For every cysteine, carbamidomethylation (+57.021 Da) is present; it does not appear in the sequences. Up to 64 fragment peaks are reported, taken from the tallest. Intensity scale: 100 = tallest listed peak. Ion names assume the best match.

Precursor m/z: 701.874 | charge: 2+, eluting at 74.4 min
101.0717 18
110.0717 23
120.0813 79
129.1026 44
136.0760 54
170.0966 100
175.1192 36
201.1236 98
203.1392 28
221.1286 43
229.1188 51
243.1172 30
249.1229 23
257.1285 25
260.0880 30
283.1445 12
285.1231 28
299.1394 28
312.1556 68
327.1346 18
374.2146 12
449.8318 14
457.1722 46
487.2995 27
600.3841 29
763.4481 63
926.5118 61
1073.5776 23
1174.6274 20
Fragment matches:
Imm-Q 101.0717
Imm-F 120.0813
Imm-Y 136.0760
y(1) 175.1192
a(2) 201.1236
internal-TF-CO 221.1286
b(2) 229.1188
internal-TF 249.1229
internal-YY-CO 299.1394
b(3)-H2O 312.1556
internal-YY 327.1346
y(3) 374.2146
y(4) 487.2995
y(5) 600.3841
y(6) 763.4481
y(7) 926.5118
y(8) 1073.5776
y(9) 1174.6274
Rank 1: DLTFYYLIQAR (prob. 99%)
Molecular formula: C67H99N15O18
Matched intensity: 66%
Backbone bonds with an ion: 8 of 10
Protein's organism: Equus caballus
Residues whose order the peaks leave open: D1-L2, Q9-A10

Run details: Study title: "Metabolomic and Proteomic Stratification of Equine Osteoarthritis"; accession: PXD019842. The origin of the sample is Equus caballus. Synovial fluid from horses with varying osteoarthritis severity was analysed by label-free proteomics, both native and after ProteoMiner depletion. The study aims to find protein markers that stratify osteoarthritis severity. Sample conditions: material: synovial fluid; extract: ProteoMiner depleted. The digesting enzyme was trypsin. Acquisition was done on Q Exactive.